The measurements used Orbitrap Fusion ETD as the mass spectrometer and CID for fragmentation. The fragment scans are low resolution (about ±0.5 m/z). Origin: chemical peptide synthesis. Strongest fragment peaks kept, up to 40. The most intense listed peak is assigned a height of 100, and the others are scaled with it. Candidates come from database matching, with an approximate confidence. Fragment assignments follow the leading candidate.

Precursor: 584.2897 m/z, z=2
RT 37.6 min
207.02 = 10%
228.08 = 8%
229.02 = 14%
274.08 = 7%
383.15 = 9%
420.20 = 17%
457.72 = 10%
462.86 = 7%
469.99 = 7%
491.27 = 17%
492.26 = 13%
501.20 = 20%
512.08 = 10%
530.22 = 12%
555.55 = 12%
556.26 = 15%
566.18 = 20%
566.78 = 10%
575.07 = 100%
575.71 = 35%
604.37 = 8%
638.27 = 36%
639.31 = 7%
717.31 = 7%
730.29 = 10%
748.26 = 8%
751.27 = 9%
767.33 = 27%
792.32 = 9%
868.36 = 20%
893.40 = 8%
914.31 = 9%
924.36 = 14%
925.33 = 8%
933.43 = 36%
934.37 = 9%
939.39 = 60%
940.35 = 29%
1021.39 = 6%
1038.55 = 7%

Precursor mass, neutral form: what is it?
Taking the proton mass 1.00728 off the m/z and then multiplying by 2 gives 1166.565 Da.

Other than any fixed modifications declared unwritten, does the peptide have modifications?
Yes, record carbamidomethylation on C8.

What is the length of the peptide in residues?
Length: 10 residues.

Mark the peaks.
420.20 y(3) +C[Carbamidomethyl]LK | 491.27 y(4) +A | 638.27 y(5) +F | 767.33 y(6) +E | 868.36 y(7) +T | 939.39 y(8) +A | 229.02 b(2) +LD | 530.22 b(5) +ATE | 748.26 b(7) +FA | 1021.39 b(9) +C[Carbamidomethyl]L | 383.15 b(4)-H2O | 730.29 b(7)-H2O | 575.07 p-H2O²⁺ | 639.31 y(5) M+1 | 940.35 y(8) M+1

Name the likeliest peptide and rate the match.
LDATEFAC[Carbamidomethyl]LK
Assignment confidence: almost certain
Lower-ranked matches: -

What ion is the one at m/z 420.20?
m/z 420.20, ion y(3), the last 3 residues (CLK), charge 1+.

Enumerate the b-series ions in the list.
b2, b5, b7 and b9.

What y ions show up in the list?
y3, y4, y5, y6, y7 and y8.